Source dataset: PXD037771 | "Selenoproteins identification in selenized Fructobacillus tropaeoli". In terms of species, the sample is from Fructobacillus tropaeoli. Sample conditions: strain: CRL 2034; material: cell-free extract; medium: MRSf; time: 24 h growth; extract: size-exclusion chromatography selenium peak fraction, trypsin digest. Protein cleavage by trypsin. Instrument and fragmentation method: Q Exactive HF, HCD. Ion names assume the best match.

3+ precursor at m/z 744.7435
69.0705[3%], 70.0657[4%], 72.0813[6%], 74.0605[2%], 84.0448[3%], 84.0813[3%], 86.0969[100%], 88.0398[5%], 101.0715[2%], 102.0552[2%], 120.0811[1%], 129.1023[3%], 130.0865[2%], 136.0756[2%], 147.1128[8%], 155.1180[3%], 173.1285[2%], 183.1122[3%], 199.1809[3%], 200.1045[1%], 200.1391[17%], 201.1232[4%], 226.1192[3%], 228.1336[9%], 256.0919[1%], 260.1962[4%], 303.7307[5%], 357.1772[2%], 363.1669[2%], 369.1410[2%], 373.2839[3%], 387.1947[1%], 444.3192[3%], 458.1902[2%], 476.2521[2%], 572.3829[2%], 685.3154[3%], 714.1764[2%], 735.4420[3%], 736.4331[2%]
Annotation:
147.1128 → y1 +K
74.0605 → y1(2+)
260.1962 → y2 +I
373.2839 → y3 +L
444.3192 → y4 +A
572.3829 → y5 +Q
735.4420 → y6 +Y
228.1336 → b2 +NL
357.1772 → b3 +E
685.3154 → b6 +EQA
129.1023 → y1-18
130.0865 → y1-17
200.1391 → a2
173.1285 → int IS-28
183.1122 → int IS-18
200.1045 → int QA
201.1232 → int IS
363.1669 → int YQA
458.1902 → int EEQA
476.2521 → int IYQA
84.0448 → imm E-18
84.0813 → imm K-17
86.0969 → imm L/I
88.0398 → imm D
101.0715 → imm Q
102.0552 → imm E
136.0756 → imm Y
Call: NLEEQAISLIGTDIYQALIK
Estimated probability: 0.90
Formula: C100H166N24O33
Precursor mass error: +1.7 ppm
Matched intensity: 84%
Cleavages seen: 9 of 19
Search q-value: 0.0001